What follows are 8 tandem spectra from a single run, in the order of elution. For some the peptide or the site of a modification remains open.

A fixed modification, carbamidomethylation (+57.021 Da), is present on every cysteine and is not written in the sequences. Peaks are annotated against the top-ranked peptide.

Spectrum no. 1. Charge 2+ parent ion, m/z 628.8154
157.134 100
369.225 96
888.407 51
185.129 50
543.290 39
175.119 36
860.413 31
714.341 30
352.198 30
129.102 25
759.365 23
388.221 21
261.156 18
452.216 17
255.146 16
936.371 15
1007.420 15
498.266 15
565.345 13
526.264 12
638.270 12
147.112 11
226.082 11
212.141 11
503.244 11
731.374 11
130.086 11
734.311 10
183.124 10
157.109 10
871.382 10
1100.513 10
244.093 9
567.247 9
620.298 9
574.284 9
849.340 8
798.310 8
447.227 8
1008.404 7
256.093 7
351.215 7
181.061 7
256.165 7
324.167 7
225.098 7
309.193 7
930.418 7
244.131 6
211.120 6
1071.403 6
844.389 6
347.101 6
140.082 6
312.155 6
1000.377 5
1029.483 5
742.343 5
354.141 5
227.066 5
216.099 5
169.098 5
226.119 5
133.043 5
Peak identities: 157.109 (y1-H2O), 175.119 (y1), 211.120 (b2-NH3), 255.146 (y2-NH3), 351.215 (y3-H2O), 352.198 (y3-NH3), 369.225 (y3), 498.266 (y4), 526.264 (b5-NH3), 543.290 (b5), 620.298 (p-NH3 2+), 714.341 (y6), 731.374 (a7), 742.343 (b7-NH3), 759.365 (b7), 860.413 (a8), 871.382 (b8-NH3), 888.407 (b8), 930.418 (y8), 1029.483 (y9), 1100.513 (y10)
Shortlist:
1. RAVTDSEEPPR	confident, 99%
Explained intensity: 46%
Bonds covered: 7 of 10
Order not fixed by the main ion series: T4-D5, S6-E7
Apparently also in the isolation window: AIASDCADGM[+15.9949]TK (2+), giving 147.112 (y1), 185.129 (b2), 256.165 (b3), 452.216 (y4), 567.247 (y5), 798.310 (y7), 1000.377 (y9), 1071.403 (y10)

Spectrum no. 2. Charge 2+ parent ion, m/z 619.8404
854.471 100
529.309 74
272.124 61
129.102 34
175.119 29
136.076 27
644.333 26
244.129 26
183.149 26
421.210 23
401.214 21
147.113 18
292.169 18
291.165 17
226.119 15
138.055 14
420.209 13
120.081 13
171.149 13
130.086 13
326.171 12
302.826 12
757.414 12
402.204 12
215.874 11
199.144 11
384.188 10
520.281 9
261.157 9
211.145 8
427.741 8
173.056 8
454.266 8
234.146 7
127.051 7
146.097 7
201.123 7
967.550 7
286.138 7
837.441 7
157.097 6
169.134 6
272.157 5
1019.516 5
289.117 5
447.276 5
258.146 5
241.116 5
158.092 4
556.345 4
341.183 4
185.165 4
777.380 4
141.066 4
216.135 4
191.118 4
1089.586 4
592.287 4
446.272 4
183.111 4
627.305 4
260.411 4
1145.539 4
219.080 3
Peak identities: 158.092 (y1-NH3), 173.056 (b2), 175.119 (y1), 183.149 (internal LP-CO), 211.145 (internal LP), 244.129 (a3), 272.124 (b3), 326.171 (internal PID), 341.183 (internal DKP), 384.188 (y3-NH3), 401.214 (y3), 427.741 (y7 2+), 454.266 (internal PIDK), 529.309 (y4), 627.305 (y5-NH3), 644.333 (y5), 757.414 (y6), 837.441 (y7-NH3), 854.471 (y7), 967.550 (y8)
Shortlist:
1. GDVLPIDKPER	confident, 99%
Explained intensity: 53%
Bonds covered: 8 of 10
Order not fixed by the main ion series: G1-D2, P9-E10

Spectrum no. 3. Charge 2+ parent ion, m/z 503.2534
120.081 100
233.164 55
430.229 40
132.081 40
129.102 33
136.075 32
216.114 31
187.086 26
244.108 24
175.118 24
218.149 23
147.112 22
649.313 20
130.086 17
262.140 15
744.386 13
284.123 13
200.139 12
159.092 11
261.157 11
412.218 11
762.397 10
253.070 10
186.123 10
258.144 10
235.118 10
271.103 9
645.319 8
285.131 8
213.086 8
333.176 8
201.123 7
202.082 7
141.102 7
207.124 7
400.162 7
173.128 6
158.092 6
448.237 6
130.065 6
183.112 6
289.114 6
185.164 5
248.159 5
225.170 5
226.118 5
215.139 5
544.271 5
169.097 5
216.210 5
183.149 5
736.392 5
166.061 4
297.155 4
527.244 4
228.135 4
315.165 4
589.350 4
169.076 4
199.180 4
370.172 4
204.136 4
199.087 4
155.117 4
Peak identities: 129.102 (y1-H2O), 130.086 (y1-NH3), 147.112 (y1), 159.092 (immonium W), 216.114 (a2), 244.108 (b2), 262.140 (y2), 271.103 (internal SNS-H2O), 289.114 (internal SNS), 297.155 (internal ISN-H2O), 315.165 (internal ISN), 430.229 (y4-H2O), 448.237 (y4), 544.271 (y5-H2O), 649.313 (y6), 744.386 (y7-H2O), 762.397 (y7)
Shortlist:
1. GWISNSVDK	confident, 99%
Explained intensity: 32%
Bonds covered: 5 of 8
Order not fixed by the main ion series: G1-W2, S4-N5, S6-V7

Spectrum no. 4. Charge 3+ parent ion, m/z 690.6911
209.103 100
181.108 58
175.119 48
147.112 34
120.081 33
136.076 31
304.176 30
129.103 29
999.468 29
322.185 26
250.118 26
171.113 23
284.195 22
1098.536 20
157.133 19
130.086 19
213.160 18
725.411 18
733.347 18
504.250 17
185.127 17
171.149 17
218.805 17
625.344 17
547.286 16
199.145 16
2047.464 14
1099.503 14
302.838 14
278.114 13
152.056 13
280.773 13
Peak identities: 157.133 (internal AI-CO), 171.113 (internal VA), 175.119 (y1), 181.108 (a2), 185.127 (internal AI), 209.103 (b2), 213.160 (internal IV), 284.195 (internal AIV), 304.176 (b3-H2O), 322.185 (b3), 625.344 (y5), 733.347 (y12 2+), 999.468 (y8), 1098.536 (y9)
Shortlist:
1. HAIVAITEHVCDVHELAR	probable, 90%
Explained intensity: 56%
Bonds covered: 7 of 17
Order not fixed by the main ion series: H1-A2, V4-I6, T7-H9, C11-V13, H14-A17

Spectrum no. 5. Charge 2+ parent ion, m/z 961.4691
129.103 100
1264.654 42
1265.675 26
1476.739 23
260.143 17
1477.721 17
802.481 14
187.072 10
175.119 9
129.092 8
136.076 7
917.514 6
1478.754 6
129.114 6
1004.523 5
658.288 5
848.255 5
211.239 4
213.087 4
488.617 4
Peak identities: 129.114 (immonium R), 136.076 (immonium Y), 175.119 (y1), 187.072 (b2), 658.288 (b6), 802.481 (y7), 917.514 (y8), 1264.654 (y11), 1476.739 (y13)
Shortlist:
1. DAMKPDPYSDSVINTIR	probable, 90%
Explained intensity: 38%
Bonds covered: 6 of 16
Order not fixed by the main ion series: D1-A2, M3-K4, P5-D6, P7-S9, S11-I16

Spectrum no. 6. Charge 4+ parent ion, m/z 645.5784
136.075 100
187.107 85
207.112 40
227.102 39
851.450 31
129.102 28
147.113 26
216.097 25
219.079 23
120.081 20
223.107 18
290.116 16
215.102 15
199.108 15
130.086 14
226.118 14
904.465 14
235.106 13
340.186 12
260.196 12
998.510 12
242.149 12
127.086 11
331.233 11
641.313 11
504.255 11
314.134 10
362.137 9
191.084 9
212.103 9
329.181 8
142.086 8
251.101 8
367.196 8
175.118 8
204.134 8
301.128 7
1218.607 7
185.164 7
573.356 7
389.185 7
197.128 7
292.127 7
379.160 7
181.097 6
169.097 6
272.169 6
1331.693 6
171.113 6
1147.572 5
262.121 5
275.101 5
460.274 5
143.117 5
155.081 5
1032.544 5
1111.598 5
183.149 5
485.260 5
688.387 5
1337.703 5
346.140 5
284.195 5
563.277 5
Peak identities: 120.081 (immonium F), 129.102 (y1-H2O), 130.086 (y1-NH3), 136.075 (immonium Y), 147.113 (y1), 187.107 (y2-NH3), 199.108 (internal PE-CO), 204.134 (y2), 207.112 (a2), 216.097 (internal SQ), 223.107 (internal YS-CO), 227.102 (internal PE), 235.106 (b2), 242.149 (internal QI), 251.101 (internal YS), 292.127 (internal YQ), 301.128 (internal HY), 314.134 (internal SPE), 329.181 (internal SQI), 340.186 (internal PEI), 367.196 (y3), 379.160 (internal YSQ), 485.260 (internal PLHH), 504.255 (y4), 563.277 (b5), 641.313 (y5), 851.450 (y7), 998.510 (y8), 1111.598 (y9), 1337.703 (y11)
Shortlist:
1. AYSQIISYQTSPEIFPLHHYGK	confident, 99%
Explained intensity: 68%
Bonds covered: 11 of 21
Order not fixed by the main ion series: A1-Y2, S3-I5, I6-S11, P12-E13, P16-L17
Apparently also in the isolation window: DVM[+15.9949]AAVLADKTDDIEALK (3+), giving 215.102 (b2), 260.196 (y2), 331.233 (y3), 362.137 (b3), 460.274 (y4), 573.356 (y5), 688.387 (y6), 904.465 (y8), 1331.693 (y12)

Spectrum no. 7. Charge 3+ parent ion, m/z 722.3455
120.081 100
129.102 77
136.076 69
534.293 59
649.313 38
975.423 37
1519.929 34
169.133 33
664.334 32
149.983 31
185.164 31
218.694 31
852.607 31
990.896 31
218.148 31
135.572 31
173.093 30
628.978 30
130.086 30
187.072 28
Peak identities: 120.081 (immonium F), 129.102 (y1-H2O), 130.086 (y1-NH3), 173.093 (a2), 218.148 (y2), 534.293 (y6), 649.313 (y7), 975.423 (b10)
Shortlist:
1. AEGDGEGFIVVDDLVDTGGTAK	possible, 60%
2. something else	possible, 40%

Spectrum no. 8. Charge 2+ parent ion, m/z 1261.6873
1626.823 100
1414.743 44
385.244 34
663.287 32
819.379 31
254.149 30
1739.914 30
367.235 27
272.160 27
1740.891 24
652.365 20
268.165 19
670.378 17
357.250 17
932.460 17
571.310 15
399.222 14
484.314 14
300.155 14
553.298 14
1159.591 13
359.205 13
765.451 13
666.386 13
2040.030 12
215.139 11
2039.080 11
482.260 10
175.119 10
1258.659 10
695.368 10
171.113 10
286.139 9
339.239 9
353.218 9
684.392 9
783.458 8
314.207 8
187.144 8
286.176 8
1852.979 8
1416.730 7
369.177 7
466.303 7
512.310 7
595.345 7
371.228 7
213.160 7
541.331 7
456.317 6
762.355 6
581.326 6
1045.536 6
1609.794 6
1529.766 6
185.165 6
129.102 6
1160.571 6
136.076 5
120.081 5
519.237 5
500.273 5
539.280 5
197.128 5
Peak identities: 171.113 (b2), 175.119 (y1), 185.165 (internal LV-CO), 187.144 (internal TL-CO), 197.128 (internal TL-H2O), 213.160 (internal LV), 215.139 (internal TL), 254.149 (b3-H2O), 268.165 (internal ATL-H2O), 272.160 (b3), 286.139 (internal VGE), 286.176 (internal ATL), 300.155 (internal GEI), 314.207 (internal TLV), 357.250 (a4), 359.205 (y3), 367.235 (b4-H2O), 369.177 (internal PDGV), 371.228 (internal TLVG), 385.244 (b4), 399.222 (internal LVGE), 456.317 (a5), 466.303 (b5-H2O), 484.314 (b5), 519.237 (y4), 541.331 (b6), 652.365 (b7-H2O), 663.287 (y6), 670.378 (b7), 762.355 (y7), 765.451 (b8-H2O), 783.458 (b8), 819.379 (y8), 932.460 (y9), 1045.536 (y10), 1159.591 (y11), 1258.659 (y12), 1414.743 (y14), 1529.766 (y15), 1609.794 (y16-NH3), 1626.823 (y16), 1739.914 (y17), 1852.979 (y18), 2039.080 (y20)
Shortlist:
1. VATLVGEILPDGVVNIIGVGSCPSR	confident, 99%
Explained intensity: 79%
Bonds covered: 20 of 24
Order not fixed by the main ion series: V1-A2, G12-V13, G20-S21, P23-S24

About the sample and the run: Species in the dataset: Candida albicans and Proteus mirabilis HI4320. Sample details: strain: HI4320; medium: KBM cell culture medium; treatment: none (unconditioned medium); time: 5 h. Proteins were proteolysed with trypsin. Instrument used: Q Exactive HF.